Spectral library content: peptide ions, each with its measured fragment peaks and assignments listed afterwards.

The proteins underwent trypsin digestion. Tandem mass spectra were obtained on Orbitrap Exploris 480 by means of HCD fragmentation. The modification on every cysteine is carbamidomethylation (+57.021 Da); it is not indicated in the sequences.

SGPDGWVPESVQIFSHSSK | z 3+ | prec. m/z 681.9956
1345.672 -> 0.57 (y(12))
1248.616 -> 0.13 (y(11))
1167.592 -> 0.16
1119.580 -> 0.25 (y(10))
1032.539 -> 0.09 (y(9))
956.501 -> 0.08
943.573 -> 0.12
933.477 -> 0.49 (y(8))
916.458 -> 0.37 (y(8)-NH3)
827.419 -> 0.14
805.417 -> 0.52 (y(7))
781.407 -> 0.11
763.397 -> 0.13
722.872 -> 0.27 (y(13)++)
718.366 -> 0.11
714.378 -> 0.09
699.308 -> 0.17 (b(7))
692.335 -> 0.54 (y(6))
680.360 -> 0.13
673.340 -> 1.00 (y(12)++)
664.830 -> 0.15 (y(12)-NH3++)
664.334 -> 0.11 (y(12)-H2O++)
655.329 -> 0.09
628.310 -> 0.08
600.240 -> 0.13 (b(6))
584.299 -> 0.09
582.231 -> 0.12 (b(6)-H2O)
555.254 -> 0.36 (int PDGWV)
545.266 -> 0.29 (y(5))
541.260 -> 0.15 (int PESVQ)
527.262 -> 0.18
458.234 -> 0.19 (y(4))
456.186 -> 0.14 (int PDGW)
428.191 -> 0.12
396.150 -> 0.11 (b(5)-H2O)
395.192 -> 0.16
377.218 -> 0.08
359.134 -> 0.17 (int DGW)
342.130 -> 0.11
339.130 -> 0.08 (b(4)-H2O)
321.176 -> 0.17 (y(3))
314.134 -> 0.19 (int PES)
298.176 -> 0.10
296.123 -> 0.15 (int PES-H2O)
270.108 -> 0.31 (int GPD)
258.161 -> 0.08
244.108 -> 0.27 (int GW)
227.102 -> 0.30 (int PE)
213.087 -> 0.43 (int PD)
199.107 -> 0.22 (int PE-CO)
197.128 -> 0.13 (int VP)
185.092 -> 0.09 (int PD-CO)
178.053 -> 0.08
171.113 -> 0.09
169.133 -> 0.18 (int VP-CO)
159.091 -> 0.25 (Imm-W)
147.113 -> 0.12 (y(1))
145.061 -> 0.11 (b(2))
130.065 -> 0.09
129.102 -> 0.09 (y(1)-H2O)
127.087 -> 0.11
120.081 -> 0.24 (Imm-F)
117.066 -> 0.11 (a(2))
110.071 -> 0.09 (Imm-H)
P(correct): 0.99